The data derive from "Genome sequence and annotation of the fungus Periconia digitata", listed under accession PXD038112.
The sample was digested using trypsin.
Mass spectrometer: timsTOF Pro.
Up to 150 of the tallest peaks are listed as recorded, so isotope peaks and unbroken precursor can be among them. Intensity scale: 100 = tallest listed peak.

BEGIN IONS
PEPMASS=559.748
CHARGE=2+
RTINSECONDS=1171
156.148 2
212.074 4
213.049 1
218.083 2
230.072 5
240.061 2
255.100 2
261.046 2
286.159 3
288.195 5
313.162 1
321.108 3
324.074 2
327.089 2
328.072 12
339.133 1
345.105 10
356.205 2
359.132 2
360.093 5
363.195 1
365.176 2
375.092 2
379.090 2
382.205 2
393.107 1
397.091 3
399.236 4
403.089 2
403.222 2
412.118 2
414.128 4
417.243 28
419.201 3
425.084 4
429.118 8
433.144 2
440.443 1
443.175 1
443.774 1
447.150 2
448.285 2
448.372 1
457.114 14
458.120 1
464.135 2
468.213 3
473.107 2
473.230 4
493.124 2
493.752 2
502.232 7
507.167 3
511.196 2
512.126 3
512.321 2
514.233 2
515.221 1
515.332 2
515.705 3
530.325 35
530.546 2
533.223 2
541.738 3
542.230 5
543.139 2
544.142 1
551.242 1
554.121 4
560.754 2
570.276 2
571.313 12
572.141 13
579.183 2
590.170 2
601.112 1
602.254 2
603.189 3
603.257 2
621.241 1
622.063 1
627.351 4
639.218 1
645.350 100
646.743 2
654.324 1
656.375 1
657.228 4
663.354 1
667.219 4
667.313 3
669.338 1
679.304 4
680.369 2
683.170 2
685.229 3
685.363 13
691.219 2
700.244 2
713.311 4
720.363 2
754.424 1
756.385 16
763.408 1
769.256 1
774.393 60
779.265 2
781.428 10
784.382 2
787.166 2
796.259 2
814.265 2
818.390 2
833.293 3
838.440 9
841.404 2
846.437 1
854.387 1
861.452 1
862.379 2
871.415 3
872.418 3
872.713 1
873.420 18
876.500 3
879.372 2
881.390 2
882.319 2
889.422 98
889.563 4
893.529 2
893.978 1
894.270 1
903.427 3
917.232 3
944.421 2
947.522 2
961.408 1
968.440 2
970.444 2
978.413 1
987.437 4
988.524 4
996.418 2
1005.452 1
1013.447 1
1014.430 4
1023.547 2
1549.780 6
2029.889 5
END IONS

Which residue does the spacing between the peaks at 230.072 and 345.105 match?
The spacing of 115.033 matches aspartate (D), whose residue mass is 115.027.

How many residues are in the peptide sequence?
A total of 9 residues.

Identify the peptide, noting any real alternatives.
DNDEDLELR, 99%

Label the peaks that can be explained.
417.243: y3; 530.325: y4; 645.350: y5; 774.393: y6; 889.422: y7; 502.232: y8^2; 230.072: b2; 345.105: b3; 399.236: y3-H2O; 512.321: y4-H2O; 627.351: y5-H2O; 756.385: y6-H2O; 871.415: y7-H2O; 213.049: b2-NH3; 327.089: b3-H2O; 328.072: b3-NH3; 457.114: b4-NH3; 572.141: b5-NH3; 685.229: b6-NH3; 814.265: b7-NH3; 551.242: precursor-NH3^2; 458.120: b4-NH3 13C; 872.418: y7-H2O 13C

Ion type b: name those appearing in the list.
b2 and b3.

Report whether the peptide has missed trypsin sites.
Zero missed sites.

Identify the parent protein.
ENTH domain-containing protein (PDIGIT_LOCUS3739, A0A9W4XMP0), residues 185 to 193.

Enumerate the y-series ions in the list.
y3, y4, y5, y6, y7 and y8.